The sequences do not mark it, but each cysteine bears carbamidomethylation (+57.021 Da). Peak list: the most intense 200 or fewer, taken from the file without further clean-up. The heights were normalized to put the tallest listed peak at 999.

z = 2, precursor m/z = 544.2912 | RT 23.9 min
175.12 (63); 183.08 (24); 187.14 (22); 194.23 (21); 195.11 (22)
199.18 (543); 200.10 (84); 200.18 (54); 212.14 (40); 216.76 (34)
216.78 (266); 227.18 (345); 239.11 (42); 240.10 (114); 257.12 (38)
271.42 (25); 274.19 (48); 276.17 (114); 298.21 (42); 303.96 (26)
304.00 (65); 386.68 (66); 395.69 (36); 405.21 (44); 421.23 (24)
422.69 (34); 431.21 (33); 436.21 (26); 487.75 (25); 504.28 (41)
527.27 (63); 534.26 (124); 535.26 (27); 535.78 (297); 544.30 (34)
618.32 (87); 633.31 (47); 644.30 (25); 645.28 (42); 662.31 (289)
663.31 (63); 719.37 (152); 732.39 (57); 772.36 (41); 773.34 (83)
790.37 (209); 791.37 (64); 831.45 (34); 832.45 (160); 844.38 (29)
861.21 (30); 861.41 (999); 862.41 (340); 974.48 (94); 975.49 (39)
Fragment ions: y1 (175.12), y2 (276.17), y3 (405.21), y4 (534.26), y5 (662.31), y6 (790.37), y6²⁺ (395.69), y7 (861.41), y7²⁺ (431.21), y8 (974.48), y8²⁺ (487.75), b2 (227.18), b3 (298.21), y5-H2O (644.30), y5-NH3 (645.28), y6-H2O (772.36), y6-NH3 (773.34), y6-H2O²⁺ (386.68), y7-NH3 (844.38), y7-NH3²⁺ (422.69), a2 (199.18), p-NH3²⁺ (535.78), internal-AQ (200.10), a2 isotope (200.18), y4 isotope (535.26), y5 isotope (663.31), y6 isotope (791.37), y7 isotope (862.41), y8 isotope (975.49)
Top hit: LLAQQEETR (confident)
PTMs: none
Elemental formula: C45H78N14O17
Precursor error: +0.8 ppm
Matched intensity: 73%
Bonds covered: 8 of 8
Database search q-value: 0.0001
Organism: Danio rerio
Further peaks fit a co-eluting peptide: QQLTNTEVR, 2+, precursor 544.79. Ions: b2 (257.12), y2 (274.19), y4 (504.28), y5 (618.32), y6 (719.37), y7 (832.45)

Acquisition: Sample origin: Danio rerio. Experimental condition: material: photoreceptor outer segments (retina); genotype: bbs1 knockout; time: adult, 5 months; extract: sucrose gradient enriched outer segments. Digestion protease: trypsin. Peptides were fragmented with HCD and the spectra were recorded on Q Exactive HF.